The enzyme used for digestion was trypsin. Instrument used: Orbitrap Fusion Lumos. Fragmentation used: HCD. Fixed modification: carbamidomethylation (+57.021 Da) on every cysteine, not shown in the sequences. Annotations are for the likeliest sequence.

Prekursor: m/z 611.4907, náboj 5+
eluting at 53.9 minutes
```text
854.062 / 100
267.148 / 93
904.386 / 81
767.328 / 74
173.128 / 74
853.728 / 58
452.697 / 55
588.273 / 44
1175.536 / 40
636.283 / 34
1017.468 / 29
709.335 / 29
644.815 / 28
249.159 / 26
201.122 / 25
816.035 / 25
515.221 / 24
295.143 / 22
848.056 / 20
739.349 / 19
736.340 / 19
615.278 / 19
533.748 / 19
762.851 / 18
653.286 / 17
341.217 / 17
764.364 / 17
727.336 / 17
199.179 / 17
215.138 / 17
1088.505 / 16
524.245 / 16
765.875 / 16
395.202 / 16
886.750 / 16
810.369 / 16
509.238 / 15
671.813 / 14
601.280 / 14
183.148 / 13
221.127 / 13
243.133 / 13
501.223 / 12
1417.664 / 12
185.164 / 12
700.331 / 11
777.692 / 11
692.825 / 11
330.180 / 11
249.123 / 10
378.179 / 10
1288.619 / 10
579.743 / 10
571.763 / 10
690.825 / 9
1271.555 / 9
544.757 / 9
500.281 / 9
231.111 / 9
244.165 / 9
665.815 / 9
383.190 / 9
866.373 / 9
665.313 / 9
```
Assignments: 395.202 [y3] | 524.245 [y4] | 653.286 [y5] | 767.328 [y6] | 904.386 [y7] | 452.697 [y7²⁺] | 1017.468 [y8] | 509.238 [y8²⁺] | 1088.505 [y9] | 544.757 [y9²⁺] | 1175.536 [y10] | 588.273 [y10²⁺] | 1288.619 [y11] | 644.815 [y11²⁺] | 1417.664 [y12] | 709.335 [y12²⁺] | 765.875 [y13²⁺] | 739.349 [y18³⁺] | 777.692 [y19³⁺] | 816.035 [y20³⁺] | 853.728 [y21³⁺] | 886.750 [y22³⁺] | 295.143 [b2] | 700.331 [y12-H2O²⁺] | 378.179 [b3-H2O] | 615.278 [b10-NH3²⁺] | 671.813 [b11-H2O²⁺] | 810.369 [b13-NH3²⁺] | 267.148 [a2] | 173.128 [internal-TV-CO] | 201.122 [internal-TV] | 215.138 [internal-LE-CO] | 221.127 [internal-FT-CO] | 231.111 [internal-FT-H2O] | 243.133 [internal-LE] | 249.123 [internal-FT] | 854.062 [y21³⁺+i]
Ranking:
- FFTVLDDDRHNYLEISAIHNEEGYR | almost certain
Modifications: none | Calculated monoisotopic mass: 3052.4315 Da | Intensity explained: 74% | Bonds covered: 17 of 24 | Measured neutral mass: 3052.417 Da | Residues the ladder does not order: D8-Y12, G23-R25